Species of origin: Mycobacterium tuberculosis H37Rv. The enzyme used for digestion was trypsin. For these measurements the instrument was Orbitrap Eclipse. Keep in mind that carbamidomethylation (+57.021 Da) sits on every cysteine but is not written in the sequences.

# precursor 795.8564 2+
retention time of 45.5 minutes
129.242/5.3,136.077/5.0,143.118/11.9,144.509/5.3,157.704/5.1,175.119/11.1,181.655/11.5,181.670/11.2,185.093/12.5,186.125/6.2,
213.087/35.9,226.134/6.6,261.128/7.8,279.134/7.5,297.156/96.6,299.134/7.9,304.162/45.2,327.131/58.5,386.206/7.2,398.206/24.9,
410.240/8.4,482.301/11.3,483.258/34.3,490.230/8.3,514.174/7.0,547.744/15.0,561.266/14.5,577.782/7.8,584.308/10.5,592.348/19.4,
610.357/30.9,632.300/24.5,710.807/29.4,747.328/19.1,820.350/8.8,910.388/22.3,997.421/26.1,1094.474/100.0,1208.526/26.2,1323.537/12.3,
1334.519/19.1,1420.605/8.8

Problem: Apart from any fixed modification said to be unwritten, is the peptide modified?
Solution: None.

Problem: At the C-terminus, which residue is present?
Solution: Arginine (R).

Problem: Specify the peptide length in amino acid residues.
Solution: Number of residues: 15.

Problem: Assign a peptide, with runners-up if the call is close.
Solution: AVPDNPSYDAAADER
ID confidence: 99%
Also possible: none

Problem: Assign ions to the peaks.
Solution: y10 (1094.47); int(PDN) (327.13); y2 (304.16); int(PD) (213.09); y13++ (710.81); y11 (1208.53); y9 (997.42); y6 (632.30); y8 (910.39); y7 (747.33); y10++ (547.74); y5 (561.27); int(PS) (185.09); y12 (1323.54); a2 (143.12); y1 (175.12); y13 (1420.61); y4 (490.23); int(NPS) (299.13); Y immonium (136.08)

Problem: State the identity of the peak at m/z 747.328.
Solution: That peak, m/z 747.328, is y7: the last 7 residues (DAAADER), charge 1+.

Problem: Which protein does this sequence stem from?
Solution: Probable alanine rich hydrolase (Rv2765, I6XF92), residues 217 to 231.

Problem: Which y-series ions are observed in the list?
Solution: y1, y2, y4, y5, y6, y7, y8, y9, y10, y11, y12 and y13.